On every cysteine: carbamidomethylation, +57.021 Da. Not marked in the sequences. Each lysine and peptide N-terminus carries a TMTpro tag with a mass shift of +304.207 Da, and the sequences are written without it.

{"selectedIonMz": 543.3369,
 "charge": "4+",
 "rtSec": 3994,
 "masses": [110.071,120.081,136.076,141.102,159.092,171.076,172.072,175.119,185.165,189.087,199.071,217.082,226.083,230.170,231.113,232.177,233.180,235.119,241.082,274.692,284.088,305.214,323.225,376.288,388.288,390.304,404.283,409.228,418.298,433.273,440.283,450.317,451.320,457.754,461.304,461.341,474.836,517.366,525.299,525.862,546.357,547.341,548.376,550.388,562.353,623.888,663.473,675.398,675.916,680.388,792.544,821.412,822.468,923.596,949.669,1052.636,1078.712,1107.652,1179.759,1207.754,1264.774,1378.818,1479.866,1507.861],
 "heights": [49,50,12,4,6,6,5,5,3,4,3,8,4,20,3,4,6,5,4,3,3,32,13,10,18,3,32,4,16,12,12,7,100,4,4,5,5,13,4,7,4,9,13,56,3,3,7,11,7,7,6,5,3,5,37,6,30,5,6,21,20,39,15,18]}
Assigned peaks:
172.072,internal GN
305.214,tag ion
376.288,a1+
404.283,b1+
451.320,y1+
517.366,b2+
550.388,y2+
562.353,internal KE
623.888,b6-H2O++
663.473,y3+
949.669,b3+
1078.712,b4+
1179.759,a5+
1207.754,b5+
1264.774,b6+
1378.818,b7+
1479.866,a8+
1507.861,b8+
Putative IDs:
  VLKEEGNELVK (confidence 0.99)
PTMs: only the fixed ones
Theoretical neutral mass: 2169.3191 Da
From protein: Mitochondrial import receptor subunit TOM34 (Tomm34, Q3KRD5)
Location: 195-205
Protein's organism: Rattus norvegicus
Observed mass: 2169.318 Da
Order taken from the database: none

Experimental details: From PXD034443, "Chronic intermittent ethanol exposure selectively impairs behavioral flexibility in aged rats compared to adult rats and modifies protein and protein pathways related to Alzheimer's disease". Derived from Rattus norvegicus. Recorded for this sample: material: hippocampus; time: young adult (8 weeks old at start); tmt mix: ethanol gavage and water gavage rats; fraction: 6. Proteolysis was carried out with trypsin. The data come from Q Exactive HF.